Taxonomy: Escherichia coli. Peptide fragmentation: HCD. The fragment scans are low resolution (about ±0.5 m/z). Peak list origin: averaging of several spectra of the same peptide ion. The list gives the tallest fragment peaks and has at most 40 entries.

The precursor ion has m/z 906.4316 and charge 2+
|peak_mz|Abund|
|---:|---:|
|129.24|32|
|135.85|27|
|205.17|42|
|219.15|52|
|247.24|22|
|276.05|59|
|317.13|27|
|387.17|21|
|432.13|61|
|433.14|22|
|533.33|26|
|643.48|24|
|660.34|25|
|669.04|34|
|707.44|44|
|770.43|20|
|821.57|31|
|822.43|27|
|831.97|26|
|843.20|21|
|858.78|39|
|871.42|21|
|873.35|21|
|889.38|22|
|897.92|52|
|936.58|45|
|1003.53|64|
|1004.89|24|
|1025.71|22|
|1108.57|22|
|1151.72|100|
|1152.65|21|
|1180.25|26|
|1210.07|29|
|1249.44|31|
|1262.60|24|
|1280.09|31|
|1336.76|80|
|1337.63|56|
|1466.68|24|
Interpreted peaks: 317.13: y3, 432.13: y4, 936.58: y8, 1151.72: y10, 1336.76: y12, 669.04: y12++, 205.17: b2, 276.05: b3, 533.33: b6, 129.24: y1-H2O, 1262.60: y11-NH3, 643.48: b7-H2O, 897.92: precursor-H2O++, 433.14: y4 isotope, 1152.65: y10 isotope, 1337.63: y12 isotope
Call: GFAAEGQSQNNYLN[Deamidated]GLK
Certainty: 85%
Other contenders: GFAAEGQSQNN[Deamidated]YLNGLK, 10%
Too few site-determining ions to place the modification firmly.
Modified residues: deamidation on N14; Calculated mass: 1810.8486 Da; Intensity explained: 51%; Cleavages seen: 8 of 16; Protein's organism: Escherichia coli